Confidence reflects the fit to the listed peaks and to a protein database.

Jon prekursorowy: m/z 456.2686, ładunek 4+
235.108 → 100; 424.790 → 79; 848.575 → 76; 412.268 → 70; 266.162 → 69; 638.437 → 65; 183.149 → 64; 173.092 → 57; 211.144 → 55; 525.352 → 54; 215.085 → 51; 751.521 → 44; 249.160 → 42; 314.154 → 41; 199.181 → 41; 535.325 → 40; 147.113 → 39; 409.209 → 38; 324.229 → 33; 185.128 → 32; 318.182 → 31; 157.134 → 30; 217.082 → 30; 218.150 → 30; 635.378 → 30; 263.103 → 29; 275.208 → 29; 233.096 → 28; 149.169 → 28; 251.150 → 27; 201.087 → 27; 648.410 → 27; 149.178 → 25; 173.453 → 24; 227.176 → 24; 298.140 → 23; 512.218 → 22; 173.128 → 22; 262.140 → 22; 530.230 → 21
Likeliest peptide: MTVSEIIAEPLIIHKK - 0.99
Formula: C83H144N20O23S
Mass error: +1.0 ppm
Cleavages seen: 8 of 15
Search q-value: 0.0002
From protein: ABC transporter, ATP-binding protein (oppF4, D5RBU9)
Organism: Fusobacterium nucleatum
Observed mass: 1821.045 Da
Ion assignments:
m/z 147.113: y_1+
m/z 215.085: b_2-H2O+
m/z 233.096: b_2+
m/z 275.208: y_2+
m/z 298.140: internal-AEP
m/z 314.154: b_3-H2O+
m/z 324.229: internal-PLI
m/z 412.268: y_3+
m/z 424.790: y_7++
m/z 525.352: y_4+
m/z 530.230: b_5-H2O+
m/z 638.437: y_5+
m/z 751.521: y_6+
m/z 848.575: y_7+

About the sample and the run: Source species: Fusobacterium nucleatum subsp. nucleatum ATCC 23726. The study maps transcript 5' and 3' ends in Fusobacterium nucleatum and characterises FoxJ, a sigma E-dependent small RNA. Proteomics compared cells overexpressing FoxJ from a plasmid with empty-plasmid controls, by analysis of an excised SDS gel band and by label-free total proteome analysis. Sample details: strain: ATCC 23726; material: cells; genome: NZ_CP028109.1. Enzyme: trypsin. The instrument in this experiment was Orbitrap Fusion; ions were fragmented by HCD.